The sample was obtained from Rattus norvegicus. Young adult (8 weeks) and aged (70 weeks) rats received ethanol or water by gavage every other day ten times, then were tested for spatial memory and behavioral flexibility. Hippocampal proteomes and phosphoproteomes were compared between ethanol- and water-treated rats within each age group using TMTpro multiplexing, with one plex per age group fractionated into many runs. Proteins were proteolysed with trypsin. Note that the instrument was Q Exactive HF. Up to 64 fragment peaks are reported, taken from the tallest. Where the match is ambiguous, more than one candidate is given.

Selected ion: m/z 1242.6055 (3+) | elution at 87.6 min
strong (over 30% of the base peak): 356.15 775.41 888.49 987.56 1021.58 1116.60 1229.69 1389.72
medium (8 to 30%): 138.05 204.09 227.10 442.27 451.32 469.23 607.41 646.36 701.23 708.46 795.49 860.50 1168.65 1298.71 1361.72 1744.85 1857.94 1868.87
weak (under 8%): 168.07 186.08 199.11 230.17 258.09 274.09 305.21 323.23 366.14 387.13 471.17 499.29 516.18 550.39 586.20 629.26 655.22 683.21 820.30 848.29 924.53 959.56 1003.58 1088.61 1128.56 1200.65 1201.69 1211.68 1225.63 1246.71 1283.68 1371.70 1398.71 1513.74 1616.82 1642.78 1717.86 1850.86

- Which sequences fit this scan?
  1. (+304.21)-HGFELVELC(+57.02)PEELPEEDDDFPESTGVK(+304.21) 99%

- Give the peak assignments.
  199.11 [internal-PE-CO], 227.10 [internal-PE], 258.09 [internal-C(+57.02)P], 305.21 [whole tag], 356.15 [internal-PEE], 387.13 [internal-C(+57.02)PE], 442.27 [b1], 451.32 [y1], 469.23 [internal-PEEL], 471.17 [internal-PEED], 499.29 [b2], 516.18 [internal-C(+57.02)PEE], 550.39 [y2], 586.20 [internal-PEEDD], 607.41 [y3], 646.36 [b3], 701.23 [internal-PEEDDD], 708.46 [y4], 775.41 [b4], 795.49 [y5], 860.50 [a5], 888.49 [b5], 924.53 [y6], 959.56 [a6], 987.56 [b6], 1003.58 [y7-H2O], 1021.58 [y7], 1088.61 [a7], 1116.60 [b7], 1168.65 [y8], 1201.69 [a8], 1211.68 [b8-H2O], 1229.69 [b8], 1283.68 [y9], 1361.72 [a9], 1371.70 [b9-H2O], 1389.72 [b9], 1398.71 [y10], 1513.74 [y11], 1642.78 [y12], 1744.85 [b12], 1850.86 [y14-H2O], 1857.94 [b13], 1868.87 [y14]

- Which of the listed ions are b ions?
  b1, b2, b3, b4, b5, b6, b7, b8, b9, b12 and b13.

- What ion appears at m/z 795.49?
  The peak at m/z 795.49 belongs to y5, i.e. the last 5 residues (STGVK), charge 1+.

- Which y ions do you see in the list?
  y1, y2, y3, y4, y5, y6, y7, y8, y9, y10, y11, y12 and y14.

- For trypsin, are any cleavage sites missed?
  No, none.